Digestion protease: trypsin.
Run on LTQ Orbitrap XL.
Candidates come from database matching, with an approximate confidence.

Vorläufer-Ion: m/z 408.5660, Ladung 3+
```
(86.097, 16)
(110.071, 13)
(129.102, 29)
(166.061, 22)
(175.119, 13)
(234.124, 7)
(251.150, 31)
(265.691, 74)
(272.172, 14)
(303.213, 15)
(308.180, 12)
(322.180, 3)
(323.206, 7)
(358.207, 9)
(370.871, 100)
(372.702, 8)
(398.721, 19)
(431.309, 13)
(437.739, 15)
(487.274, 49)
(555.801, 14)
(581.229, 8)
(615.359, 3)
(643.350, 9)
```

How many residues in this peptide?
10 residues long.

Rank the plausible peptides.
IHVNDDVKKR - 0.99

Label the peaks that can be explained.
175.119 -> y1+; 303.213 -> y2+; 431.309 -> y3+; 265.691 -> y4++; 323.206 -> y5++; 437.739 -> y7++; 487.274 -> y8++; 555.801 -> y9++; 370.871 -> y9+++; 251.150 -> b2+; 86.097 -> Imm-L/I; 110.071 -> Imm-H